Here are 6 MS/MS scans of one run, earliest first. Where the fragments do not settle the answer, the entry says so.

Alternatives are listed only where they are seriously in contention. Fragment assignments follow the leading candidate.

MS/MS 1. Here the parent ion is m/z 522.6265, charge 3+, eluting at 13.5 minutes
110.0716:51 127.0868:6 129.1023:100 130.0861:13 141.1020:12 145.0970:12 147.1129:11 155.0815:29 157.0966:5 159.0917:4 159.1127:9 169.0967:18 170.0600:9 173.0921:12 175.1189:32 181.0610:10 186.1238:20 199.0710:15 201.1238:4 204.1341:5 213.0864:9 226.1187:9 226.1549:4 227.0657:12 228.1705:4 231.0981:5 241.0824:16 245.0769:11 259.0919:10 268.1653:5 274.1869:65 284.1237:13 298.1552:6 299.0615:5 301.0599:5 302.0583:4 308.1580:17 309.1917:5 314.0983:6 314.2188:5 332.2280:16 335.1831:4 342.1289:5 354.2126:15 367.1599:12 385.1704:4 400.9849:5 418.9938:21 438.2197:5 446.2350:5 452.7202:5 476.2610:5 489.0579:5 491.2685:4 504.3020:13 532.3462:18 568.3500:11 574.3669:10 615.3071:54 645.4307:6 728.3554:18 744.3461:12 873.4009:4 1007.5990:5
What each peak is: y1-18 at 129.1023, Imm-H at 110.0716, y4 at 532.3462, y2 at 332.2280, internal KPGA at 354.2126, y1-17 at 130.0861, y9^2 at 504.3020, b2-18 at 227.0657, y10^2 at 568.3500, b2 at 245.0769, y1 at 147.1129, internal PGA at 226.1187, b3-18 at 314.0983, y5 at 645.4307, internal PGAHL at 476.2610, y9 at 1007.5990, y2-18 at 314.2188
Match: EDSVKPGAHLTVK[Carbamidomethyl]K [moderate, 75%]
Precursor neutral mass: 1564.858 Da

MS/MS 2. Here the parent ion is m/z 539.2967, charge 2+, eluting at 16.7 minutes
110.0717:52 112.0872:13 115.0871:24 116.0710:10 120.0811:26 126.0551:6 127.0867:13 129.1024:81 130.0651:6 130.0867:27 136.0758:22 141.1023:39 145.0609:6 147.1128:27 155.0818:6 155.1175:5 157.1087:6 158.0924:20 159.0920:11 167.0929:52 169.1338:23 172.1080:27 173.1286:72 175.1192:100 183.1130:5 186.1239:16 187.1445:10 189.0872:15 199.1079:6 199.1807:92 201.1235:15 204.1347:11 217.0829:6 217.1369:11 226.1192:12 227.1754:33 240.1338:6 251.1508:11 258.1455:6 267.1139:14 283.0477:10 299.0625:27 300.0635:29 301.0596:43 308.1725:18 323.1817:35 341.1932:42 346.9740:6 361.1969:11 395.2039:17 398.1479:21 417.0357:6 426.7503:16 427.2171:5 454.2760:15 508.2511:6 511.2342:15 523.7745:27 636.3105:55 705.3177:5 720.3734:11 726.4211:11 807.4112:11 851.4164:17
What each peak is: a2 at 199.1807, y1-18 at 129.1024, Imm-H at 110.0717, y2 at 341.1932, y2-18 at 323.1817, b2 at 227.1754, y1 at 147.1128, y1-17 at 130.0867, internal MEH at 398.1479, y6 at 851.4164, y3 at 454.2760, internal LMEH at 511.2342, y5 at 720.3734
Match: ILMEHIH[Carbamidomethyl]K [moderate, 75%]
Precursor neutral mass: 1076.579 Da

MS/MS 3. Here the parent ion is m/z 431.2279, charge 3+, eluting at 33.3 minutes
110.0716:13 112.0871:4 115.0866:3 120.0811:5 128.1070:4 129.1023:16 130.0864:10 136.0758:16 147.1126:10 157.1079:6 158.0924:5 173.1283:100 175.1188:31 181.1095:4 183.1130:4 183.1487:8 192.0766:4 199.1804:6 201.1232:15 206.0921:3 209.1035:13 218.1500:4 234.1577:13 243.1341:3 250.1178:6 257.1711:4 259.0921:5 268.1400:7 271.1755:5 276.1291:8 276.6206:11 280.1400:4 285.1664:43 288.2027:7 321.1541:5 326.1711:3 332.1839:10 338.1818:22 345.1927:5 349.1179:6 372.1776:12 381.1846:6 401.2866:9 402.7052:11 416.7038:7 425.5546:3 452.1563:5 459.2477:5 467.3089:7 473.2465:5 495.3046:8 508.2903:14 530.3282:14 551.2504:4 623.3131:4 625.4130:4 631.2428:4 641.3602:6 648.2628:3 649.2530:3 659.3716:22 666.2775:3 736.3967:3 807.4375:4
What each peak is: b2 at 285.1664, y1-18 at 129.1023, y2-17 at 201.1232, b6-18^2 at 372.1776, y1-17 at 130.0864, y1 at 147.1126, b4 at 495.3046, a4 at 467.3089, b7^2 at 416.7038, b2-17 at 268.1400, b6^2 at 381.1846, b8^2 at 473.2465, a2 at 257.1711, y2 at 218.1500, Imm-R-17 at 112.0871, y6-18 at 666.2775, precursor-17^3 at 425.5546
Match: RQPILDAIEAK plus a calcium ion in place of two protons (+37.947 Da), site not determined [strong, 90%]
Precursor neutral mass: 1290.662 Da

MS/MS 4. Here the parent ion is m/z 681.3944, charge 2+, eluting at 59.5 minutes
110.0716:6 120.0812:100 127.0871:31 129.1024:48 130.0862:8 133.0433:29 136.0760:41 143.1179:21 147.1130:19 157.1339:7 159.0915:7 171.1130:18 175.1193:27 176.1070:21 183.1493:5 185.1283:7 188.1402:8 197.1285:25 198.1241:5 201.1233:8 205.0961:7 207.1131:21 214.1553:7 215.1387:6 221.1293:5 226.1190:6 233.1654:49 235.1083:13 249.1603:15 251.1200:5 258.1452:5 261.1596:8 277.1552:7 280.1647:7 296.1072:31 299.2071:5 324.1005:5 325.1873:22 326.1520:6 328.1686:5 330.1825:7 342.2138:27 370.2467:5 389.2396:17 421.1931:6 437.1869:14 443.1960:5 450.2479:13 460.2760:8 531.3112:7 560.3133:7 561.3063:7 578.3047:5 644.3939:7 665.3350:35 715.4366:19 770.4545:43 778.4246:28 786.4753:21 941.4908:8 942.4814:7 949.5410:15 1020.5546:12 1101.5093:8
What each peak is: y1-18 at 129.1024, Imm-Y at 136.0760, b3 at 342.2138, b3-17 at 325.1873, y8 at 786.4753, a2 at 143.1179, y1 at 147.1130, y7 at 715.4366, b2 at 171.1130, y3 at 389.2396, y9 at 949.5410, y4 at 460.2760, y1-17 at 130.0862, y5 at 531.3112, y6 at 644.3939, y2-18 at 258.1452
Match: VAK[Carbamyl]AYAALAALEK [strong, 85%]
Monoisotopic mass: 1360.7715 Da
Precursor neutral mass: 1360.774 Da
Order not shown by the fragments: V1-A2, L11-E12

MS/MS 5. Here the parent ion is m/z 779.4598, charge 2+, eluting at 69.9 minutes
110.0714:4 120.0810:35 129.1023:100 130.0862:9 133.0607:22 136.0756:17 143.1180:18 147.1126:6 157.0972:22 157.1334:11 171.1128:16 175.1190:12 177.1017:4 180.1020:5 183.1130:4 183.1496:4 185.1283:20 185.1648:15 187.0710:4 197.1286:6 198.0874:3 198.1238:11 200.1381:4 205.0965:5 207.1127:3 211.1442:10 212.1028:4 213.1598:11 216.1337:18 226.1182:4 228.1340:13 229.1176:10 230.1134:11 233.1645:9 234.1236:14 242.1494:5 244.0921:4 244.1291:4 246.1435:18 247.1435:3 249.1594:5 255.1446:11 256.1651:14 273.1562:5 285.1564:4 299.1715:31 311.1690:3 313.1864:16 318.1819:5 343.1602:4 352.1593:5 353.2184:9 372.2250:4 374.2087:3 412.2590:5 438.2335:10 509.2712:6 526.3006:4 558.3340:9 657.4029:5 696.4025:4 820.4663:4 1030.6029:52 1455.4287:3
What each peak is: a1 at 129.1023, y9 at 1030.6029, b1 at 157.0972, Imm-Y at 136.0756, b3 at 313.1864, b2 at 256.1651, y1 at 175.1190, internal GSK-18 at 255.1446, y5 at 558.3340, y6 at 657.4029, internal GSK at 273.1562, internal VGS at 244.1291, y7 at 820.4663, internal VGSK at 372.2250, internal VGS-18 at 226.1182, internal PLY at 374.2087
Match: [Carbamyl]-IVGSKPLYVALAQR [strong, 90%]
Monoisotopic mass: 1556.9039 Da
Precursor neutral mass: 1556.905 Da
Order not shown by the fragments: S4-K5, P6-L7, A10-Q13

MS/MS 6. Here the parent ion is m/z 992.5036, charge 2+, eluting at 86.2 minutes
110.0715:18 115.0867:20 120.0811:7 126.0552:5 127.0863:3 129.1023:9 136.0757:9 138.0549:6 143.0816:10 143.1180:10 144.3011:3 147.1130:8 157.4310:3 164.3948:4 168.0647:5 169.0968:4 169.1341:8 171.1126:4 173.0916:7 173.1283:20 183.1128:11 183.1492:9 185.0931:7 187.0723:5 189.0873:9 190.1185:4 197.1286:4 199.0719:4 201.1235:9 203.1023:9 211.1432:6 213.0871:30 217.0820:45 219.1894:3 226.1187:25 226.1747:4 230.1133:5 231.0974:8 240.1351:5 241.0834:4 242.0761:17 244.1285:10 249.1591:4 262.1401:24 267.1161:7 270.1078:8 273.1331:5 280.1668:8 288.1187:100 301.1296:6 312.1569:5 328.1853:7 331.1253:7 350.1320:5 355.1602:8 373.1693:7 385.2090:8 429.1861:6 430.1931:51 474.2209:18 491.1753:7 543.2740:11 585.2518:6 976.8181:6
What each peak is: internal TEG at 288.1187, b4 at 430.1931, b2-18 at 226.1187, y2 at 262.1401, a1 at 115.0867, y4 at 474.2209, Imm-H at 110.0715, b5 at 543.2740, b2 at 244.1285, b1 at 143.0816, Imm-Y at 136.0757, y1-18 at 129.1023, internal TEG-18 at 270.1078, y1 at 147.1130, b3-18 at 355.1602, internal GLVD at 385.2090, b3 at 373.1693, internal LVD at 328.1853, y5-17 at 585.2518, internal YHQ at 429.1861
Match: [Carbamyl]-VTEGLVDVILYHQPDDK [strong, 85%]
Monoisotopic mass: 1982.9949 Da
Precursor neutral mass: 1982.993 Da
Order not shown by the fragments: V6-Q13, P14-D15

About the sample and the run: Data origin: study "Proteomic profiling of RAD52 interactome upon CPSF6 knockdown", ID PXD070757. Sampled organism(s): Homo sapiens. Recorded for this sample: strain: HEK293T; material: cells; genotype: control shRNA; treatment: RAD52-FLAG bait; extract: anti-FLAG immunoprecipitation. Digested with trypsin. How were the spectra acquired? On Q Exactive, using HCD.